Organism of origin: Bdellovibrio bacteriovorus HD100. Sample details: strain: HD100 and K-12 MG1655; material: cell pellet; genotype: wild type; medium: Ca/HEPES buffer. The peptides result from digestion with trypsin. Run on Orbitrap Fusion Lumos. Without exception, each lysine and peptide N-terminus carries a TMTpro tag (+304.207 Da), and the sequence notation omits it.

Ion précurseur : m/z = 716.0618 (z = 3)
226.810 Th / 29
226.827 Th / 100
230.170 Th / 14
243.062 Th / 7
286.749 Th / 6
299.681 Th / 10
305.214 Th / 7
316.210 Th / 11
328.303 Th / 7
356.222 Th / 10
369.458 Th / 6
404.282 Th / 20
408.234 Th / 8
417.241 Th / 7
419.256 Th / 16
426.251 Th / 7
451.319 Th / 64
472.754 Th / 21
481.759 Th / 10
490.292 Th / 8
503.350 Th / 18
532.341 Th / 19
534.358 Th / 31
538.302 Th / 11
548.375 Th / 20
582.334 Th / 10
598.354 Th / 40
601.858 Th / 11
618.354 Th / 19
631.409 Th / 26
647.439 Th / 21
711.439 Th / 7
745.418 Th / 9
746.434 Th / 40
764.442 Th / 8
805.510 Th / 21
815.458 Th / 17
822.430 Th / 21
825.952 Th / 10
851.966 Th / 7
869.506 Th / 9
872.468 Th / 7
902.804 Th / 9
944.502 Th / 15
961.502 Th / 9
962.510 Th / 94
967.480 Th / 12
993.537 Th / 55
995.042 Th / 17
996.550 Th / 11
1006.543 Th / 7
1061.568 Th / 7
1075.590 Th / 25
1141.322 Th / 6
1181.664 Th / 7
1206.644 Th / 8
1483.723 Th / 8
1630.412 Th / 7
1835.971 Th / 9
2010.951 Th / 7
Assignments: 299.681 [y2(2+)] | 305.214 [cleaved tag] | 356.222 [y3(2+)] | 419.256 [b1] | 426.251 [y5-H2O(2+)] | 451.319 [y1] | 532.341 [b2] | 534.358 [y2-CH4SO] | 598.354 [y2] | 631.409 [b3] | 647.439 [y3-CH4SO] | 711.439 [y3] | 746.434 [b4] | 805.510 [y5-CH4SO] | 815.458 [b5-H2O] | 869.506 [y5] | 944.502 [b6-H2O] | 962.510 [b6] | 1075.590 [b7] | 1206.644 [b8]
Assignment: NLVDSEIMAGTLM[Oxidation]K
How sure: secure
Monoisotopic mass: 2145.1671 Da
Precursor mass error: -1.6 ppm
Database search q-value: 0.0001
Protein: Ribosomal protein uS12 methylthiotransferase RimO (rimO, Q6MGT1)
Residues: 21-34
Protein's organism: Bdellovibrio bacteriovorus
Order not shown by the fragments: S5-E6, G10-T11